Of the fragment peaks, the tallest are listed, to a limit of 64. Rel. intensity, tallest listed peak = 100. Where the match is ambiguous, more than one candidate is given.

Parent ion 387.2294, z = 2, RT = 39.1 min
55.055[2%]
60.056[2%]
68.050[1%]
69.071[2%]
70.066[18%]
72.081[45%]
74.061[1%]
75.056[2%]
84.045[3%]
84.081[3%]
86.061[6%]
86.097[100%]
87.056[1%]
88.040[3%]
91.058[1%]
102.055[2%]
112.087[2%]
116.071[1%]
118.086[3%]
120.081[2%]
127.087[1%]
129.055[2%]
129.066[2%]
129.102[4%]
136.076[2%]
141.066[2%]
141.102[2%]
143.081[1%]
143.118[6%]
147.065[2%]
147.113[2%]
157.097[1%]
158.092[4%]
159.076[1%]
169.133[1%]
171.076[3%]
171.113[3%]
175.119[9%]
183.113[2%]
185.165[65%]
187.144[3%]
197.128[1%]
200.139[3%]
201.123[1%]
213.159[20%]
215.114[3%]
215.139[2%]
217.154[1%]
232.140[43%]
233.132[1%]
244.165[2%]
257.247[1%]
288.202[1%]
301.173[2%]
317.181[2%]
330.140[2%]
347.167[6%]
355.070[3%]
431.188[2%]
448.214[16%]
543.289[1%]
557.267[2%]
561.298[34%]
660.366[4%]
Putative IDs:
1) LVITDGR (0.99)
Modified residues: none
Theoretical neutral mass: 772.4443 Da
Share of listed intensity explained: 78%
Cleavages seen: 6 of 6
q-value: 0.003
Species: Homo sapiens
Specificity: one end was not made by the enzyme
Labelled peaks:
175.119 → y(1)+
232.140 → y(2)+
347.167 → y(3)+
448.214 → y(4)+
561.298 → y(5)+
660.366 → y(6)+
213.159 → b(2)+
158.092 → y(1)-NH3+
215.114 → y(2)-NH3+
330.140 → y(3)-NH3+
431.188 → y(4)-NH3+
543.289 → y(5)-H2O+
185.165 → a(2)+
187.144 → internal IT-CO
197.128 → internal IT-H2O
215.139 → internal IT
72.081 → Imm-V
74.061 → Imm-T
86.097 → Imm-L/I
88.040 → Imm-D
112.087 → Imm-R-NH3

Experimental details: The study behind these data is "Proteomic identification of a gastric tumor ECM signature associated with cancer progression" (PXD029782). Material from Homo sapiens was analysed. Sample conditions: material: normal distant gastric mucosa ECM (decellularized); clinical group: gastric adenocarcinoma patient. Digestion was done with trypsin. Acquisition: HCD on Q Exactive.